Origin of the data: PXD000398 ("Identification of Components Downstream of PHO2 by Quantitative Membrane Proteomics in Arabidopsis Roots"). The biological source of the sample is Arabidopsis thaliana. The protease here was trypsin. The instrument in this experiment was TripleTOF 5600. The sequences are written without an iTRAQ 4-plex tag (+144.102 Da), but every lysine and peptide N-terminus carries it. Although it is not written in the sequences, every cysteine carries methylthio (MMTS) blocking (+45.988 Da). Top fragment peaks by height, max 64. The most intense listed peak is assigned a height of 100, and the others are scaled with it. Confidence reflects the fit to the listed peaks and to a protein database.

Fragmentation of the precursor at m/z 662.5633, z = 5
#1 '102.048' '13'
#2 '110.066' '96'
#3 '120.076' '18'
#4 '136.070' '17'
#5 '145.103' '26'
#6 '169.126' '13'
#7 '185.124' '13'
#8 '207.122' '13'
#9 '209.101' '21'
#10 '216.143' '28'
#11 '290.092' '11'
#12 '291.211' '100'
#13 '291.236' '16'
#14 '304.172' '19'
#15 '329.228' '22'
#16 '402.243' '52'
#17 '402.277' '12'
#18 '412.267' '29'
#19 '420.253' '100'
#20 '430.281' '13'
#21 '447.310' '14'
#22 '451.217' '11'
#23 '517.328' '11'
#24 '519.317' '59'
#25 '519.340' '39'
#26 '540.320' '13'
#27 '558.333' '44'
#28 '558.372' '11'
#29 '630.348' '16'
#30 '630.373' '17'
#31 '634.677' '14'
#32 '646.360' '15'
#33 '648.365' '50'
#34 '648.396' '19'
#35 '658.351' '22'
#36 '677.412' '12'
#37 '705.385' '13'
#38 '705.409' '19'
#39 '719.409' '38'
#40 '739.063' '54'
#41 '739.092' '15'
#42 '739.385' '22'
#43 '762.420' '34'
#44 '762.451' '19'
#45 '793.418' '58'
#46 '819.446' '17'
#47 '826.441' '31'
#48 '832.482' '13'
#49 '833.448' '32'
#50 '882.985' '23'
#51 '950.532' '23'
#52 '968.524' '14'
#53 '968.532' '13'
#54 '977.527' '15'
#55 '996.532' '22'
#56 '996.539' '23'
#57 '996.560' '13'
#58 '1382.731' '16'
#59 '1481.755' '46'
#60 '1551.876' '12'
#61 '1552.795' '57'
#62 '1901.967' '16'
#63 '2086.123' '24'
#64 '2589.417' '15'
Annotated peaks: 216.143 (b(1)), 291.211 (y(1)), 329.228 (b(2)), 402.243 (y(2)-H2O), 402.277 (a(3)), 412.267 (b(3)-H2O), 420.253 (y(2)), 430.281 (b(3)), 519.317 (y(3)), 540.320 (b(4)-H2O), 558.333 (b(4)), 630.348 (y(4)-H2O), 634.677 (b(17) 3+), 648.365 (y(4)), 658.351 (b(18) 3+), 677.412 (a(5)), 705.409 (b(5)), 719.409 (y(5)), 739.063 (b(20) 3+), 762.420 (b(6)), 793.418 (b(21) 3+), 826.441 (b(22) 3+), 832.482 (y(6)), 833.448 (b(15) 2+), 882.985 (b(16) 2+), 996.539 (b(8)), 1481.755 (b(13)), 1552.795 (b(14)), 1901.967 (b(17)), 2086.123 (b(19))
Best match: ALTQFGPHPVSSDALVHALEYVLAEVEK
Match confidence: 99%
Alternatives: none found
Elemental formula: C146[13C]6H238N36[15N]2O44 | Error: +3.2 ppm | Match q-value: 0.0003 | Measured neutral mass: 3307.780 Da | Stretches of unproven order: P7-H8, P9-D13